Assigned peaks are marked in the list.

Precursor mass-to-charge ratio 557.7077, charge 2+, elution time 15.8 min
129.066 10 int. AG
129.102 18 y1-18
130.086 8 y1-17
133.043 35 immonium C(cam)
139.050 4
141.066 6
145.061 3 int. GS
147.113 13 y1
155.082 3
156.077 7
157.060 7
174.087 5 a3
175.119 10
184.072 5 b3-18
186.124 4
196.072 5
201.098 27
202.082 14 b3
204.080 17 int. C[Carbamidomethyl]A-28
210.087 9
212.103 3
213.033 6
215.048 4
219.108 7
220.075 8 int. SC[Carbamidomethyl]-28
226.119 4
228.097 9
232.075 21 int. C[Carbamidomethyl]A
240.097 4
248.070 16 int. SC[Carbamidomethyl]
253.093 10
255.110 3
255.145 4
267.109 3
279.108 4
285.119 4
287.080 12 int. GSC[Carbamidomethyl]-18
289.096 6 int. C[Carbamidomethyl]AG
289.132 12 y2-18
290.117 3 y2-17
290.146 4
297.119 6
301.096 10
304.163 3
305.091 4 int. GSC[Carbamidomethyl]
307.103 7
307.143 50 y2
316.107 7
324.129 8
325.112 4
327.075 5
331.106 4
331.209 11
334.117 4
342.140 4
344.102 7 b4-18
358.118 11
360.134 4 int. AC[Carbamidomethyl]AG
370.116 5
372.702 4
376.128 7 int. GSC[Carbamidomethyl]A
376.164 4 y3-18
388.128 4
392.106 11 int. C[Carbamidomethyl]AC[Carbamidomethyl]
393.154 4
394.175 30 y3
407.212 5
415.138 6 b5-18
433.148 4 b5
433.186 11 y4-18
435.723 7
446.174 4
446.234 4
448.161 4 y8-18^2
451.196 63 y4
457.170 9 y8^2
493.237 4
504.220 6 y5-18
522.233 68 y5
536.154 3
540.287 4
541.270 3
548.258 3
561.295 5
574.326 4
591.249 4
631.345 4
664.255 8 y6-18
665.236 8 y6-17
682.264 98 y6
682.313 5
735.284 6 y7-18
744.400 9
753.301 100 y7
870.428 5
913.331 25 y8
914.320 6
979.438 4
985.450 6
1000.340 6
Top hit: GGSC[Carbamidomethyl]AC[Carbamidomethyl]AGSC[Carbamidomethyl]K [99%]
Share of listed intensity explained: 68%
Measured neutral mass: 1113.401 Da

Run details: organism=Homo sapiens. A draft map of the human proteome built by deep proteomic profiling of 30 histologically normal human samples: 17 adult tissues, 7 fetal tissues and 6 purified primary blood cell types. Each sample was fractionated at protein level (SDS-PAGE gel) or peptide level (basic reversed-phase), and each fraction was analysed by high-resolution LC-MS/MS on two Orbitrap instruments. Sample details: clinical group: histologically normal; time: fetal; material: liver; extract: basic reversed-phase peptide fractionation; method: basic reversed-phase fractionation, LTQ Orbitrap Elite; fraction: 22. Fragmentation used: HCD.